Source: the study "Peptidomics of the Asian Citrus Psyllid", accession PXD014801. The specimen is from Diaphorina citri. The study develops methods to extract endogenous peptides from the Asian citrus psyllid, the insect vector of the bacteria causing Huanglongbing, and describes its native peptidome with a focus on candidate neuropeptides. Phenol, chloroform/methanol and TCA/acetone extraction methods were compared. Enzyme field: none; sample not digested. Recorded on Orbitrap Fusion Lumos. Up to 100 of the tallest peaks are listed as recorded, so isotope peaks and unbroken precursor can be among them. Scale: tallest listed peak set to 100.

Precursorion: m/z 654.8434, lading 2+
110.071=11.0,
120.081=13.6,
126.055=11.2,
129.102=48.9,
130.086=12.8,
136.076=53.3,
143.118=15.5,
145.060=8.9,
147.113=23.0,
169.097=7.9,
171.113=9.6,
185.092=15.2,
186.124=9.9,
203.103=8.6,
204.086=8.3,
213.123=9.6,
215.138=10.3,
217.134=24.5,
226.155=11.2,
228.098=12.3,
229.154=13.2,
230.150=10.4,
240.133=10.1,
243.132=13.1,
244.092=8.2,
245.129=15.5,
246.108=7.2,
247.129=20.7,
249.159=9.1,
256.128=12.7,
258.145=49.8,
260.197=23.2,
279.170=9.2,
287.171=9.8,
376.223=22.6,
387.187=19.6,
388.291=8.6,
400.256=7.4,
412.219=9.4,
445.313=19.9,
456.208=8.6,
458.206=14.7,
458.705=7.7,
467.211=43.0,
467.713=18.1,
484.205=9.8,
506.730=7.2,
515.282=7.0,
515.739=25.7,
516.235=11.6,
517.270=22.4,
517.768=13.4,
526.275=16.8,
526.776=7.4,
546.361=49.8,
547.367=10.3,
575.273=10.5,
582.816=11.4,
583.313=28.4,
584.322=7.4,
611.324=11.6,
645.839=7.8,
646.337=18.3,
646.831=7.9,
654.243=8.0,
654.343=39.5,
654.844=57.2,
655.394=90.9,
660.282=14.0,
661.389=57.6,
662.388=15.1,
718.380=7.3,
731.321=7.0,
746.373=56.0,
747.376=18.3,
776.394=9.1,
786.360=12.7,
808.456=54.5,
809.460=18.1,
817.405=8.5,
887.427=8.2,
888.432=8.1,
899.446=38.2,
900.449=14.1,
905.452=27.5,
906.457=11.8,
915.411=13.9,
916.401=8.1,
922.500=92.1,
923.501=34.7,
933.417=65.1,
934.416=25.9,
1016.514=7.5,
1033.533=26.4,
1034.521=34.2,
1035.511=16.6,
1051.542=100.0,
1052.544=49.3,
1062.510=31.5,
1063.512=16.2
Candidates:
- SGIENFDTGKLK | 0.99
Modified residues: none
Elemental formula: C57H93N15O20
Calculated mass: 1307.6721 Da
Intensity explained: 49%
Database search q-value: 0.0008
Protein's organism: Diaphorina citri
Measured neutral mass: 1307.672 Da
Order not shown by the fragments: none
Labelled peaks: 1051.542 -> y9, 922.500 -> y8, 661.389 -> y6, 654.844 -> prec++, 808.456 -> y7, 258.145 -> b3, 546.361 -> y5, 1052.544 -> y9 iso1, 129.102 -> y1-H2O, 923.501 -> y8 iso1, 1034.521 -> y9-NH3, 1033.533 -> y9-H2O, 260.197 -> y2, 147.113 -> y1, 517.270 -> y9-H2O++, 445.313 -> y4, 387.187 -> b4, 809.460 -> y7 iso1, 526.275 -> y9++, 143.118 -> internal GI-CO, 662.388 -> y6 iso1, 120.081 -> imm. F, 517.768 -> y9-H2O++ iso1, 243.132 -> internal IE, 130.086 -> y1-NH3, 611.324 -> y11++, 582.816 -> y10++, 230.150 -> a3, 215.138 -> internal IE-CO, 547.367 -> y5 iso1, 240.133 -> b3-H2O, 186.124 -> internal GK, 287.171 -> internal TGK, 484.205 -> b5-NH3, 171.113 -> internal GI, 145.060 -> b2, 388.291 -> y3, 244.092 -> internal EN, 645.839 -> prec-H2O++, 400.256 -> internal TGKL, 526.776 -> y9++ iso1